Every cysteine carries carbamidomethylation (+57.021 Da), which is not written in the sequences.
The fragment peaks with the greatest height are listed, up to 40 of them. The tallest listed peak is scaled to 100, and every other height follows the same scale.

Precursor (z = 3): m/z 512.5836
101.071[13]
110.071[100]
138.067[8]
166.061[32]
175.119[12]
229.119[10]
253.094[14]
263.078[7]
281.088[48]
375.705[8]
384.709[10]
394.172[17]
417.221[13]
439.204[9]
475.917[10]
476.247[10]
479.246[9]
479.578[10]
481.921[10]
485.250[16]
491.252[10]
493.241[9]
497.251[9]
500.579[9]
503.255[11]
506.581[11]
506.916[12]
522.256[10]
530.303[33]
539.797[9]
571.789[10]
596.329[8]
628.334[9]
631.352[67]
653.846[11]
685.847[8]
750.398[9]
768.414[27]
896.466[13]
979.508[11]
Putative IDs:
* (+27.99)-HDLVM(+15.99)QHTLQNR (0.85)
Elemental formula: C63H102N22O21S
Monoisotopic mass: 1534.7311 Da
Error: -1.4 ppm
Bond coverage: 10 of 11
Source protein: Mitochondrial escape protein 2 (YME2, P32843)
Position in protein: 394-405
Observed mass: 1534.729 Da
Order not fixed by the main ion series: Q10-N11
Labelled peaks: 110.07 (H immonium), 631.35 (y5), 281.09 (b2), 530.30 (y4), 166.06 (b1), 768.41 (y6), 394.17 (b3), 253.09 (a2), 417.22 (y3), 101.07 (Q immonium), 896.47 (y7), 506.92 (prec-H2O(3+) 13C), 175.12 (y1), 979.51 (y8-CH4SO), 506.58 (prec-H2O(3+)), 653.85 (y11-CH4SO(2+)), 571.79 (y9(2+)), 384.71 (y6(2+)), 491.25 (prec-CH4SO(3+)), 522.26 (y8(2+)), 229.12 (internal DL), 493.24 (b4), 750.40 (y6-H2O), 628.33 (y10(2+)), 685.85 (y11(2+)), 138.07 (a1), 596.33 (y10-CH4SO(2+)), 375.71 (y6-H2O(2+)), 263.08 (b2-H2O)

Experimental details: organism=Saccharomyces cerevisiae. Cleaved with trypsin. The mass spectrometer was Orbitrap Exploris 480.